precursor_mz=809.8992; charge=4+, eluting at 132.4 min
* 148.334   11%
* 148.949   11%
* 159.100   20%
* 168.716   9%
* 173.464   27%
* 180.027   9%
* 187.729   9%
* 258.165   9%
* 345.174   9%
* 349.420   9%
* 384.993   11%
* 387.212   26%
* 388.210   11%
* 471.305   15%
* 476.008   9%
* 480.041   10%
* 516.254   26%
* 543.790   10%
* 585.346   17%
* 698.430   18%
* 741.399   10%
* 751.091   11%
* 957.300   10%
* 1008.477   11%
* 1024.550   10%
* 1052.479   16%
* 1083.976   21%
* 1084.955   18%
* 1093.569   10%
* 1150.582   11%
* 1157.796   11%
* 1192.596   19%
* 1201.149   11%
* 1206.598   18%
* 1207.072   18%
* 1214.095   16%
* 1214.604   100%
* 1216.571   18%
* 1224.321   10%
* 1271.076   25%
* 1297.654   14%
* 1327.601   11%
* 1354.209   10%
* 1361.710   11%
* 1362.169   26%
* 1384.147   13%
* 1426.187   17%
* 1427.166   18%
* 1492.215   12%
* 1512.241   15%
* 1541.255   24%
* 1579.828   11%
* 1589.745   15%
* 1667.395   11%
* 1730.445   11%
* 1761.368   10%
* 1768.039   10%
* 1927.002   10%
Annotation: z(1) +R 159.100 | z(2) +V 258.165 | z(3) +E 387.212 | z(4) +E 516.254 | z(18)^2+ 1083.976 | z(23)^2+ 1384.147 | c(4) 471.305 | c(5) +N 585.346 | c(6) +I 698.430 | c(21)^2+ 1214.604 | c(24)^2+ +YME 1426.187
Proposed peptide: LSRPNIFILNNRWDASASEPEYMEEVR - strong, 90%
Modifications: none | Monoisotopic mass: 3235.5720 Da | Precursor mass error: -1.3 ppm | Share of listed intensity explained: 32% | Backbone bonds with an ion: 9 of 26 | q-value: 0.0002 | Organism: Mus musculus | Measured neutral mass: 3235.568 Da | Residues whose order the peaks leave open: L1-P4, F7-L9, N10-E21, Y22-M23

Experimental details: Biological source: Mus musculus. Cross-linking mass spectrometry with the MS-cleavable cross-linker DSSO was used to map protein-protein interactions and complex architecture in synaptosome and microsome fractions from mouse hippocampus and cerebellum. Each preparation was fractionated by strong cation exchange and the later, higher-charged fractions were analysed by LC-MS. Recorded for this sample: run type: fraction series; strain: C57BL/6; material: hippocampus; extract: synaptosome fraction; treatment: DSSO cross-linking; fraction: SCX fraction 19. Digestion was done with trypsin. Instrument = LTQ Orbitrap Elite; fragmentation = ETD.